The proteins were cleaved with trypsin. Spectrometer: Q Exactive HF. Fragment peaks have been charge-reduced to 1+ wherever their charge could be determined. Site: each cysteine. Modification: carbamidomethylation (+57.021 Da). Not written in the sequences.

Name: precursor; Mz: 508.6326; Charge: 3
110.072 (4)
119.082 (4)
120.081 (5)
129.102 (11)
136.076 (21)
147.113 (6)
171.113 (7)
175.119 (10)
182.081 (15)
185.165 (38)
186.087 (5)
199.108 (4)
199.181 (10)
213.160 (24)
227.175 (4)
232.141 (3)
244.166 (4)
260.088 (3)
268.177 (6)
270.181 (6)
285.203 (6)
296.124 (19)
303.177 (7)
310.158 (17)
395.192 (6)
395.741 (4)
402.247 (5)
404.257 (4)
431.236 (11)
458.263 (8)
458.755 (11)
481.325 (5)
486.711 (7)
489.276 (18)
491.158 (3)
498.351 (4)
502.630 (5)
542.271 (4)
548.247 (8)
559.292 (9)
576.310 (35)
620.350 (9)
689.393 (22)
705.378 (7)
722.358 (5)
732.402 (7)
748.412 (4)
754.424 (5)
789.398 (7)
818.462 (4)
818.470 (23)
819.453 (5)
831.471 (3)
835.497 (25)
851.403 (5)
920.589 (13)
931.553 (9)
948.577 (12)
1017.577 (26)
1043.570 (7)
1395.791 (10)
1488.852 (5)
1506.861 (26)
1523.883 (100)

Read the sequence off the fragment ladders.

For precursor m/z 508.6326 and charge 3+: neutral mass 1522.876 Da.

y series, C-terminal end first, starting from the mass of water plus a proton (19.018):
y1 175.119: +156.101 = R
y3 402.247: +227.128 = a gap that may be A + R, or L/I + N, or Q + V (this step gives no order)
y4 489.276: +87.029 = S
y5 576.310: +87.034 = S
y6 689.393: +113.083 = L/I
y7 1043.570: +354.177 = K(+226.08)
y? 1395.791: +352.221 = a gap of unknown composition
Subtract the last y ion from the whole peptide (MH+): 128.09 = K

b series from the N-terminal end, starting value H+ (1.007):
b2 285.203: +284.196 = a gap that may be K + R (this step gives no order)
b4 481.325: +196.122 = a gap that may be P + V (this step gives no order)
b5 835.497: +354.172 = K(+226.08)
b6 948.577: +113.080 = L/I

b 285.203 plus y 1395.791 differs from the neutral mass plus two protons by 156.10 = R

That gives KR[196.122 Da]K[+226.0776]LSS[227.128 Da]R; these steps do not settle the rest. Each L may be isoleucine.

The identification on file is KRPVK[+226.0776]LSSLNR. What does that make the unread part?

196.122: PV, 196.121 by calculation
227.128: LN, 227.127 by calculation
The peptide's calculated mass is 1522.877 Da.

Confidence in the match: 90%
Identified fragments: 175.119 y1 | 268.177 b2-NH3 | 285.203 b2 | 402.247 y3 | 481.325 b4 | 489.276 y4 | 502.630 precursor-H2O^3 | 576.310 y5 | 620.350 y9^2 | 689.393 y6 | 818.470 b5-NH3 | 835.497 b5 | 920.589 a6 | 931.553 b6-NH3 | 948.577 b6 | 1043.570 y7 | 1395.791 y10 | 1523.883 precursor